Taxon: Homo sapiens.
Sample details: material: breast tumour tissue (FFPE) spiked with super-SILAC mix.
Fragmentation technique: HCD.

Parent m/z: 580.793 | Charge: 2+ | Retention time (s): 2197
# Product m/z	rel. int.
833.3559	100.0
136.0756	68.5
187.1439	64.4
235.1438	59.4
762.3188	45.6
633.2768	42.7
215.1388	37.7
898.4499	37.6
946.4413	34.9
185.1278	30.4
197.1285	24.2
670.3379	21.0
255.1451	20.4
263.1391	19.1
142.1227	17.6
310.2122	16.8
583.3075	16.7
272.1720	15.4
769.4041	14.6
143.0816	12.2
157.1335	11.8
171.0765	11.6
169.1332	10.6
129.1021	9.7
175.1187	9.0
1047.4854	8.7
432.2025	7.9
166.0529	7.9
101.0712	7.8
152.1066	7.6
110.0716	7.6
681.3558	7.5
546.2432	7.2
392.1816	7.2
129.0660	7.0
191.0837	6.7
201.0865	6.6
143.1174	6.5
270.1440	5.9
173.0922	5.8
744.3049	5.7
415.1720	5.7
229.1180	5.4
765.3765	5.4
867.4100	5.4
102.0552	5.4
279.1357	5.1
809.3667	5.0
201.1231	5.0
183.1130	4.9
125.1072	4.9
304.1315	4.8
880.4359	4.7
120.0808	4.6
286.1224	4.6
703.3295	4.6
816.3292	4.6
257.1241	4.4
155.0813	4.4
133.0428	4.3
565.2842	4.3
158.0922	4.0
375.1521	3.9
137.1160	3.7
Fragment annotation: Imm-E = 102.0552 | Imm-C(cam) = 133.0428 | int(IA-CO) = 157.1335 | y1-NH3+ = 158.0922 | int(AE-CO) = 173.0922 | y1+ = 175.1187 | int(IA) = 185.1278 | a2+ = 187.1439 | b2-H2O+ = 197.1285 | int(AE) = 201.0865 | b2+ = 215.1388 | y2-NH3+ = 255.1451 | y2+ = 272.1720 | b3-H2O+ = 310.2122 | y3-NH3+ = 415.1720 | y3+ = 432.2025 | y4+ = 546.2432 | y5+ = 633.2768 | y6-H2O+ = 744.3049 | y6+ = 762.3188 | y7-NH3+ = 816.3292 | y7+ = 833.3559 | y8+ = 946.4413 | y9+ = 1047.4854
Rank 1: LTIAESNC(cam)PR
Confidence: high
Other candidates: n/a
Modified residues: carbamidomethylation on C8
Calculated mass: 1159.5656 Da
Matched intensity: 53%
Backbone bonds with an ion: 9 of 9
Species: Homo sapiens
Observed mass: 1159.571 Da